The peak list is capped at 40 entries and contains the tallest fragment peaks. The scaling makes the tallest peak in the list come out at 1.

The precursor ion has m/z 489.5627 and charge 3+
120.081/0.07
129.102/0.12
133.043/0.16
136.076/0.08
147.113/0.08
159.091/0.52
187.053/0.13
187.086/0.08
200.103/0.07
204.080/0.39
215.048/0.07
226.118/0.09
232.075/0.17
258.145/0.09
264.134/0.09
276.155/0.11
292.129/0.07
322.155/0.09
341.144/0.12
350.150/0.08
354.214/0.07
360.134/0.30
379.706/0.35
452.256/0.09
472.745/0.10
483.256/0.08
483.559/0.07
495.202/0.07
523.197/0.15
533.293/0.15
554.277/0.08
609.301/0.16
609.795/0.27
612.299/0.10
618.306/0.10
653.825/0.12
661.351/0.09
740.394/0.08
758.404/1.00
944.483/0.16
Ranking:
  C[+57.0215]AQYWPQKEEK (high, 99%)
Modifications: carbamidomethylation on C1; Elemental formula: C65H95N17O20S; Precursor error: +0.2 ppm; Explained intensity: 91%; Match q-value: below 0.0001; From protein: Tyrosine-protein phosphatase non-receptor type 1 (PTPN1, P18031); Species: Homo sapiens; Stretches of unproven order: K8-E9
Assigned peaks:
129.102 y_1-H2O
133.043 a_1
136.076 Imm-Y
147.113 y_1
159.091 Imm-W
200.103 int(AQ)
204.080 a_2
226.118 int(PQ)
232.075 b_2
258.145 y_2-H2O
264.134 int(QY-CO)
276.155 y_2
292.129 int(QY)
322.155 int(YW-CO)
350.150 int(YW)
354.214 int(PQK)
360.134 b_3
379.706 y_6²⁺
472.745 y_7²⁺
483.256 int(PQKE)
483.559 parent-H2O³⁺
495.202 a_4
523.197 b_4
533.293 y_4
554.277 y_8²⁺
609.301 y_9-H2O²⁺
609.795 y_9-NH3²⁺
612.299 int(PQKEE)
618.306 y_9²⁺
653.825 y_10²⁺
661.351 y_5
740.394 y_6-H2O
758.404 y_6
944.483 y_7

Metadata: Species: Homo sapiens. Proteins were subjected to digestion with trypsin. MS2 spectra: HCD, acquired on Orbitrap Fusion Lumos.